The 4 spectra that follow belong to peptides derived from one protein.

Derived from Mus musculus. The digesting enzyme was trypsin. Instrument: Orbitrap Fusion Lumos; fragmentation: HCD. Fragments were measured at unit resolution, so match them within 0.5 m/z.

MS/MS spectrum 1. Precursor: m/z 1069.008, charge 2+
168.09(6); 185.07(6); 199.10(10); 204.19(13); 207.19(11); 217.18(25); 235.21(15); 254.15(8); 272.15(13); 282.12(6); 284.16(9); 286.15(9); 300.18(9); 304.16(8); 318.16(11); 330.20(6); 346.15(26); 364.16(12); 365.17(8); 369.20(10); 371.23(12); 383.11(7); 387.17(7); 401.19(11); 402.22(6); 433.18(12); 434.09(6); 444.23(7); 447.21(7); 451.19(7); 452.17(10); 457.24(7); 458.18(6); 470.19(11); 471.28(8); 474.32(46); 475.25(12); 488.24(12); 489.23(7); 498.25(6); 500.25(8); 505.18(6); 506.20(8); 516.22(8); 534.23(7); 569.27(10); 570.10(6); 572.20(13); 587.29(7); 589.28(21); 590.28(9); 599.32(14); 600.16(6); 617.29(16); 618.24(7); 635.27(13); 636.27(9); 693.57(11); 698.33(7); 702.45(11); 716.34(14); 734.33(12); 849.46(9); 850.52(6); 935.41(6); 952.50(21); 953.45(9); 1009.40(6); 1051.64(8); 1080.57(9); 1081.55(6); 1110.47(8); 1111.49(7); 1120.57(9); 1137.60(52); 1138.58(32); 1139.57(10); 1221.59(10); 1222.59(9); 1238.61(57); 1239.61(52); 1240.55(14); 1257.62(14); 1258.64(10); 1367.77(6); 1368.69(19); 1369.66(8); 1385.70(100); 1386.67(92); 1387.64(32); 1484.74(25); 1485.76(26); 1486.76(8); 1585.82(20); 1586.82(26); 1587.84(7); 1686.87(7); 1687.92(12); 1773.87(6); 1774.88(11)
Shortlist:
1. FSESTTVFTGQCFIDRNGK	0.99
Identified fragments:
mz,ion
204.19,y(2)
207.19,a(2)
217.18,b(2)-18
235.21,b(2)
300.18,y(3)-18
318.16,y(3)
346.15,b(3)-18
364.16,b(3)
433.18,b(4)-18
451.19,b(4)
457.24,y(4)-17
474.32,y(4)
475.25,y(4) isotope
534.23,b(5)-18
569.27,y(10)^2+
589.28,y(5)
590.28,y(5) isotope
635.27,b(6)-18
693.57,y(12)^2+
702.45,y(6)
734.33,b(7)-18
849.46,y(7)
850.52,y(7) isotope
935.41,y(8)-17
952.50,y(8)
953.45,y(8) isotope
1080.57,y(9)
1081.55,y(9) isotope
1120.57,y(10)-17
1137.60,y(10)
1138.58,y(10) isotope
1221.59,y(11)-17
1222.59,y(11)-17 isotope
1238.61,y(11)
1239.61,y(11) isotope
1367.77,y(12)-18
1368.69,y(12)-17
1369.66,y(12)-17 isotope
1385.70,y(12)
1386.67,y(12) isotope
1484.74,y(13)
1485.76,y(13) isotope
1585.82,y(14)
1686.87,y(15)
1773.87,y(16)

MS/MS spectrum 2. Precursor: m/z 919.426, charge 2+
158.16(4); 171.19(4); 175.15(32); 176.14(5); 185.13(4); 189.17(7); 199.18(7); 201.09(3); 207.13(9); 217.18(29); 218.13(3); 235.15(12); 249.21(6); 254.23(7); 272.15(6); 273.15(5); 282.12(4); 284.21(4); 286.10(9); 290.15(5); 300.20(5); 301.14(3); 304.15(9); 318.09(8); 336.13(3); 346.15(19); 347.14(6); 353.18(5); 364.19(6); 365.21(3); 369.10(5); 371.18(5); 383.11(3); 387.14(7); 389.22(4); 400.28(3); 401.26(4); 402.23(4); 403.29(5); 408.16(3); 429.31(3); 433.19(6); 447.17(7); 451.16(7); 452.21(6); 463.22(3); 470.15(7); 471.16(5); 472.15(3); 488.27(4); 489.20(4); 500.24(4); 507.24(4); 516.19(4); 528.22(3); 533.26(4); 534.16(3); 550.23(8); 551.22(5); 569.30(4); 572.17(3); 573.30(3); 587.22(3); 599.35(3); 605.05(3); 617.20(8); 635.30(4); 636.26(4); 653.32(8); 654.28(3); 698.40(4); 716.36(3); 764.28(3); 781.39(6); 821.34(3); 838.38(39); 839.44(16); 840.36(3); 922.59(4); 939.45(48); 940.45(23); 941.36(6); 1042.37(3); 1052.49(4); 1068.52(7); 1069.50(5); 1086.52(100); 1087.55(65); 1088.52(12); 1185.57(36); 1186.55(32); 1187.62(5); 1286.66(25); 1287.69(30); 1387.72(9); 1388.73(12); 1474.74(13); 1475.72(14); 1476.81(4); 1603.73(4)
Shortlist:
1. FSESTTVFTGQCFIDR	0.99
Identified fragments:
mz,ion
158.16,y(1)-17
175.15,y(1)
207.13,a(2)
217.18,b(2)-18
235.15,b(2)
272.15,y(2)-18
290.15,y(2)
336.13,a(3)
346.15,b(3)-18
364.19,b(3)
403.29,y(3)
433.19,b(4)-18
451.16,b(4)
533.26,y(4)-17
550.23,y(4)
653.32,b(6) or y(5)
764.28,y(6)-17
781.39,y(6)
821.34,y(7)-17
838.38,y(7)
839.44,y(7) isotope
939.45,y(8)
940.45,y(8) isotope
1068.52,y(9)-18
1086.52,y(9)
1087.55,y(9) isotope
1185.57,y(10)
1186.55,y(10) isotope
1286.66,y(11)
1387.72,y(12)
1474.74,y(13)
1475.72,y(13) isotope
1603.73,y(14)

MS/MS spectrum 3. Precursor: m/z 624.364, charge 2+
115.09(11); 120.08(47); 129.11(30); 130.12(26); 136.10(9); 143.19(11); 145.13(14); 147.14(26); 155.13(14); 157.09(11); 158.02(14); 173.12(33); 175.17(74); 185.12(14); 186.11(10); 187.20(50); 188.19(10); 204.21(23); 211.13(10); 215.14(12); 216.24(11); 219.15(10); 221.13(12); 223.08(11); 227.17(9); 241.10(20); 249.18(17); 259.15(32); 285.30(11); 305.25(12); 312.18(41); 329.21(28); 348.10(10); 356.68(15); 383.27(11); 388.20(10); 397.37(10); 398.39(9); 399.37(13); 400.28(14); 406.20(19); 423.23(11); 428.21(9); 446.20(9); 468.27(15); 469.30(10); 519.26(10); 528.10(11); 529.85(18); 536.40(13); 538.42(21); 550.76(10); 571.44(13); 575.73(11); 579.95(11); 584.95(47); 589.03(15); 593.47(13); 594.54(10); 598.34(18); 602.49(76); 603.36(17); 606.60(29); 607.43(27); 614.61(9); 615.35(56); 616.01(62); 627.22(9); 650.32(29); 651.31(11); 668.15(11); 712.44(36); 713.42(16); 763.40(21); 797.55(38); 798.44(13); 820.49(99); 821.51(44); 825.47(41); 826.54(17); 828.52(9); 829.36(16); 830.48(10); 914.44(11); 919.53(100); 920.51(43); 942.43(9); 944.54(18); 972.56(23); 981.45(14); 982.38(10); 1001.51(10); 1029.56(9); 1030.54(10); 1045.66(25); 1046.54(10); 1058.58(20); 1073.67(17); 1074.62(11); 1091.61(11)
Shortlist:
1. ATRVGINIFTR	0.99
Identified fragments:
mz,ion
120.08,immonium F
145.13,a(2)
155.13,b(2)-18
157.09,y(1)-18
173.12,b(2)
175.17,y(1)
259.15,y(2)-17
312.18,b(3)-17
329.21,b(3)
400.28,a(4)
406.20,y(3)-17
423.23,y(3)
428.21,b(4)
468.27,b(5)-17
536.40,y(4)
589.03,y(10)^2+
598.34,b(6)
615.35,precursor-18^2+
650.32,y(5)
651.31,y(5) isotope
712.44,b(7)
713.42,b(7) isotope
763.40,y(6)
820.49,y(7)
821.51,y(7) isotope
825.47,b(8)
826.54,b(8) isotope
919.53,y(8)
920.51,y(8) isotope
972.56,b(9)
1058.58,y(9)-17
1073.67,b(10)
1074.62,b(10) isotope

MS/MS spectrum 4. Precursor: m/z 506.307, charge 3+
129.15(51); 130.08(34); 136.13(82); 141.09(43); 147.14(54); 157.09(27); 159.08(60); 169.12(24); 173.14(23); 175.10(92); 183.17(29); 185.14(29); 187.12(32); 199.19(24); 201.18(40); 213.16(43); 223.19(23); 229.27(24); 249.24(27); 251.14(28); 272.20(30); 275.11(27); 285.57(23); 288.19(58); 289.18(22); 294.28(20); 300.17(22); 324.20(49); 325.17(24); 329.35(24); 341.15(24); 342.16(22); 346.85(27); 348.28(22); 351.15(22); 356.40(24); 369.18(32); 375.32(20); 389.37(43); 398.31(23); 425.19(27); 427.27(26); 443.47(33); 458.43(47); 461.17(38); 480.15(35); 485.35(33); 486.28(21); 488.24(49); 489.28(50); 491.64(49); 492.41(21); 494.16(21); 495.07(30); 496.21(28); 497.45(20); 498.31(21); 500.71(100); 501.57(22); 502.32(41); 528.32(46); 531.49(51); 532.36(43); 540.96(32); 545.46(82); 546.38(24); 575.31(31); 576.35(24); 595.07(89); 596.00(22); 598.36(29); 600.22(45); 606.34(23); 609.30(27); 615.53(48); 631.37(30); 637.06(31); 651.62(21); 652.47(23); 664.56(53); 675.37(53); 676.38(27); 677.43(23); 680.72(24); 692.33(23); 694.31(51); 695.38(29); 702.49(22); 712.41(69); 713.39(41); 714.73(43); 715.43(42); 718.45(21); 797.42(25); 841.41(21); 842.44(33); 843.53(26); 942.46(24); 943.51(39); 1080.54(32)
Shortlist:
1. ATRVGINIFTRLR	0.99
Identified fragments:
mz,ion
157.09,y(1)-18
173.14,b(2)
175.10,y(1)
288.19,y(2)
300.17,b(6)^2+
329.35,b(3)
346.85,y(5)^2+
427.27,y(3)-17
485.35,b(5)
545.46,y(4) or y(9)^2+
595.07,y(10)^2+
598.36,b(6)
615.53,b(11)^2+
692.33,y(5)
712.41,b(7)
713.39,b(7) isotope

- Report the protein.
  Avidin (AVD, P02701, Gallus gallus).

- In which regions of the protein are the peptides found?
  FSESTTVFTGQCFIDR (96-111), FSESTTVFTGQCFIDRNGK (96-114), ATRVGINIFTR (136-146), ATRVGINIFTRLR (136-148).

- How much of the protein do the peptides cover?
  21% of the protein: 32 of 152 residues.